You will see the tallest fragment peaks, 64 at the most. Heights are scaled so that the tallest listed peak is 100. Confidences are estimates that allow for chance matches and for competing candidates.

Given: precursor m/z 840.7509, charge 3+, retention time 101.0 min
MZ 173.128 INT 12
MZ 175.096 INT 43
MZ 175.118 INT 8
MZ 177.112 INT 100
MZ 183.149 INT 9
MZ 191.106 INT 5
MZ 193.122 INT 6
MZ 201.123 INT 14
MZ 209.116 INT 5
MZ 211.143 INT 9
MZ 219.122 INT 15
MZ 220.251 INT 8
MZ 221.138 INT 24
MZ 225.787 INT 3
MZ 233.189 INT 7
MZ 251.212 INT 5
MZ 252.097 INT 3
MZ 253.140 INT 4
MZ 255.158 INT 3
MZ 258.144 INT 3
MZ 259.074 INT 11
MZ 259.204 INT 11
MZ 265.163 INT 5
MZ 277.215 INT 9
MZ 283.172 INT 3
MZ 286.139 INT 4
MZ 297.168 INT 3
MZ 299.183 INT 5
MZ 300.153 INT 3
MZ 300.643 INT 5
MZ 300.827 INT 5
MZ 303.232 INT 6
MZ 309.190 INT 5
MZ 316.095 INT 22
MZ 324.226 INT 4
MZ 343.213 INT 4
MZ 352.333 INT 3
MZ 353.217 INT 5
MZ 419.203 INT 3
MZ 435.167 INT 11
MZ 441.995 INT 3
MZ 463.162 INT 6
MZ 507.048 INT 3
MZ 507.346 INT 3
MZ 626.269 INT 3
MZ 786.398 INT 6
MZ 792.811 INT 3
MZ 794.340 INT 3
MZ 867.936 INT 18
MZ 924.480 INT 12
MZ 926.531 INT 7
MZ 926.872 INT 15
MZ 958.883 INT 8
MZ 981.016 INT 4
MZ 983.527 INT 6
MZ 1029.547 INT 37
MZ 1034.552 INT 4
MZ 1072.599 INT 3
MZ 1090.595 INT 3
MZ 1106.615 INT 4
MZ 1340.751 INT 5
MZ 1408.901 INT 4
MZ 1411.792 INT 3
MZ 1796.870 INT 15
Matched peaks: y1 (175.118) | b3-CH4SO (252.097) | b2 (259.074) | int VEA (300.153) | b3 (316.095) | int PLI (324.226) | a4 (435.167) | b4 (463.162) | b7 (786.398) | y14²⁺ (867.936) | y15²⁺ (924.480) | y16²⁺ (981.016) | y17²⁺ (1029.547)
Ranked matches:
- (-17.03)-QM(+15.99)GFPLIYVEAEQVEDDRLLR (90%)
Elemental formula: C112H174N28O36S
Theoretical neutral mass: 2519.2366 Da
Error: -2.3 ppm
Share of listed intensity explained: 25%
Cleavages seen: 7 of 20
Taxon: Homo sapiens
Precursor neutral mass: 2519.231 Da
Order taken from the database: Q1-M2, Y8-L20

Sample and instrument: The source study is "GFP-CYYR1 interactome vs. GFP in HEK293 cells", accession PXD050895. The sample material stems from Homo sapiens. Sample details: strain: HEK293; material: cell lysate; extract: GFP-Trap affinity pull-down. Enzyme: trypsin. Acquired on Q Exactive HF-X with HCD.